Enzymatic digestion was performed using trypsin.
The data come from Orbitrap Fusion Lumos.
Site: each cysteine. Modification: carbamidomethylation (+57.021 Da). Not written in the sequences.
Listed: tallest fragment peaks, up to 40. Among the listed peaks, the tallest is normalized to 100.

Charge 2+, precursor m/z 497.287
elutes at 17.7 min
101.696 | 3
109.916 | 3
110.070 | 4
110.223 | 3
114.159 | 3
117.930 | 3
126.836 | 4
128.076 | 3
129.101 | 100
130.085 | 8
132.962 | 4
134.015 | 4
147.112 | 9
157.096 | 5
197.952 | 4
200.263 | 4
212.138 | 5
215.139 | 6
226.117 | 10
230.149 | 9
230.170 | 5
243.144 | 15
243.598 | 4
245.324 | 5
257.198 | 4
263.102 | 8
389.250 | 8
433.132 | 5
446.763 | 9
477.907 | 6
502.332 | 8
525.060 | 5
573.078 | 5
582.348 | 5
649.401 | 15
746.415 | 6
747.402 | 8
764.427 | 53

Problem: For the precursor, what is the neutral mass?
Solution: It comes to 992.559 Da, via (m/z − 1.00728) × 2.

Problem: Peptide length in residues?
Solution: A total of 8 residues.

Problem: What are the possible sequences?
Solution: TKDFLNKK
How sure: very strong
Close rivals: n/a

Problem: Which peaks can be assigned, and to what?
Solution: 129.101: y1-H2O | 130.085: y1-NH3 | 147.112: y1 | 212.138: b2-H2O | 230.149: b2 | 257.198: y2-H2O | 389.250: y3 | 446.763: y7²⁺ | 502.332: y4 | 649.401: y5 | 746.415: y6-H2O | 747.402: y6-NH3 | 764.427: y6

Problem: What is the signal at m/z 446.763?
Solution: m/z: 446.763 | Ion: y7²⁺ | Description: the last 7 residues (KDFLNKK), charge 2+

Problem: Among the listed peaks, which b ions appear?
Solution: b2.